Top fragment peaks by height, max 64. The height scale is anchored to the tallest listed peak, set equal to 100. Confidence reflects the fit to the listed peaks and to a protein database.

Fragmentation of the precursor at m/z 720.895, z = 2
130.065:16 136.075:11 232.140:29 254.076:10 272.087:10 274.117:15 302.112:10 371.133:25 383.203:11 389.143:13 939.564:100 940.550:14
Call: DWSLPLAVLVDGR (probable)
Modifications: none | Chemical formula: C66H105N17O19 | Calculated monoisotopic mass: 1439.7773 Da | Explained intensity: 73% | Bonds covered: 4 of 12 | Precursor neutral mass: 1439.775 Da | Termini: one end was not made by the enzyme | Order not shown by the fragments: D1-W2, P5-D11, G12-R13
Peak labels: [(232.140, "y2"), (939.564, "y9"), (302.112, "b2"), (389.143, "b3"), (371.133, "b3-H2O"), (274.117, "a2")]

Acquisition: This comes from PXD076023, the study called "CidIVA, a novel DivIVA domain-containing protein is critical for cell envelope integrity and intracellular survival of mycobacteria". Conditions of this sample: organism: Mycobacterium smegmatis; material: cell lysate immunoprecipitate; treatment: anti-FLAG pull-down; time: 12 h growth. The enzyme used for digestion was trypsin. Fragmentation: HCD; instrument: orbitrap.